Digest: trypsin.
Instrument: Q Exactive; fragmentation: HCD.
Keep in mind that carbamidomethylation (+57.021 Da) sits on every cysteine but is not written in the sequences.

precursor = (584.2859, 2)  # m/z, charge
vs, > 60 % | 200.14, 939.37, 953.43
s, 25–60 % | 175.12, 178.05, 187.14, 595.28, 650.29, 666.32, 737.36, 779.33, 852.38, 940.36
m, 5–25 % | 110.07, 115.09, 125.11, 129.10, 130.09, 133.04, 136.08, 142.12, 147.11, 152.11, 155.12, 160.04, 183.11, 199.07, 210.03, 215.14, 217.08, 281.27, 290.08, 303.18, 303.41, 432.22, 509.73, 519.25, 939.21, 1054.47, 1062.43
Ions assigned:
175.12 → y1 +R
432.22 → y3 +QE
595.28 → y4 +Y
666.32 → y5 +A
737.36 → y6 +A
852.38 → y7 +D
953.43 → y8 +T
1054.47 → y9 +T
215.14 → b2 +LT
187.14 → a2
136.08 → imm. Y
Proposed peptide: LTTDAAYQER
Confidence: 99%
Other candidates: none found
Modifications: none
Molecular formula: C49H78N14O19
Explained intensity: 36%
Backbone bonds with an ion: 8 of 9
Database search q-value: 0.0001
Order not shown by the fragments: Q8-E9